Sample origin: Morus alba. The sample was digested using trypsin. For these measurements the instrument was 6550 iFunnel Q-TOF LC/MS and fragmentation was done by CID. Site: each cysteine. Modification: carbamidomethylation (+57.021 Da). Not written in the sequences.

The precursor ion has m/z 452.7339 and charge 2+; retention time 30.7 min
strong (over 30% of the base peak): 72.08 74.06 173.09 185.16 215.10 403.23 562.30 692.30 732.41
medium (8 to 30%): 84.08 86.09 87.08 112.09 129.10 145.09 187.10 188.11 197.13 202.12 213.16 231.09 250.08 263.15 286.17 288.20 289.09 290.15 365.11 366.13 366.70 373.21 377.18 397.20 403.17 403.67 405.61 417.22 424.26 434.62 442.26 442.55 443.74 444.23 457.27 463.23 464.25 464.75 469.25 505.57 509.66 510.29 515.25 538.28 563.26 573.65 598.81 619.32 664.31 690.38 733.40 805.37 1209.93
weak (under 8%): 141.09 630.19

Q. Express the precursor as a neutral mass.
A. M = (m/z − 1.00728) × 2 = 903.453 Da.

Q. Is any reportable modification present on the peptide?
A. No.

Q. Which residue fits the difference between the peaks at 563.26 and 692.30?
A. The gap is 129.04, which matches glutamate (E), residue mass 129.04.

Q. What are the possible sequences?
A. VLECLDR (almost certain)

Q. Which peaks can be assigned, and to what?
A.
72.08	imm(V)
86.09	imm(L/I)
112.09	imm(R-NH3)
185.16	a2
213.16	b2
290.15	y2
403.23	y3
563.26	y4
692.30	y5
805.37	y6

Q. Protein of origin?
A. E1 ubiquitin-activating enzyme (L484_011695, W9QQR2, Morus notabilis), residues 728 to 734.

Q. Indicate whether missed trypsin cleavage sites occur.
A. None.

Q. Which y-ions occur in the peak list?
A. y2, y3, y4, y5 and y6.

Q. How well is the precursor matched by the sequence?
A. The m/z should be 452.7315 in theory, so the error is +5.4 ppm.